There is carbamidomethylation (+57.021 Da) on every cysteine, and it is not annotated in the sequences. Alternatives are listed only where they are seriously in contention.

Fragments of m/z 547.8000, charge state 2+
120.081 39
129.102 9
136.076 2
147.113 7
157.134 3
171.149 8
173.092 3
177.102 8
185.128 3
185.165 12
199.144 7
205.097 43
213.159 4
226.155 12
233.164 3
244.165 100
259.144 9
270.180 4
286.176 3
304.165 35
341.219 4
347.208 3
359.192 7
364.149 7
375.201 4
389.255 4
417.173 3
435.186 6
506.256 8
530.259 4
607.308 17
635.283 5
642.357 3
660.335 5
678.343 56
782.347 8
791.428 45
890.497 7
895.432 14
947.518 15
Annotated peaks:
147.113	y1
244.165	y2
359.192	y3
506.256	y4
607.308	y5
678.343	y6
791.428	y7
890.497	y8
947.518	y9
205.097	b2
304.165	b3
129.102	y1-H2O
226.155	y2-H2O
660.335	y6-H2O
177.102	a2
157.134	internal IA-CO
173.092	internal AT
185.128	internal IA
185.165	internal VI-CO
213.159	internal VI
270.180	internal GVI
286.176	internal IAT
341.219	internal GVIA
364.149	internal TFD
435.186	internal ATFD
120.081	imm(F)
Call: FGVIATFDPK
Certainty: 0.99
Other possibilities: none in contention
Elemental formula: C53H79N11O14
Theoretical neutral mass: 1093.5808 Da
Matched intensity: 86%
Bond coverage: 9 of 9
Protein match: Glutamine synthetase (GLUL, P15104)
Residues: 232-241
Organism: Homo sapiens
Precursor neutral mass: 1093.585 Da
Order not shown by the fragments: none

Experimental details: In terms of species, the sample is from Homo sapiens. Fragmentation technique: HCD.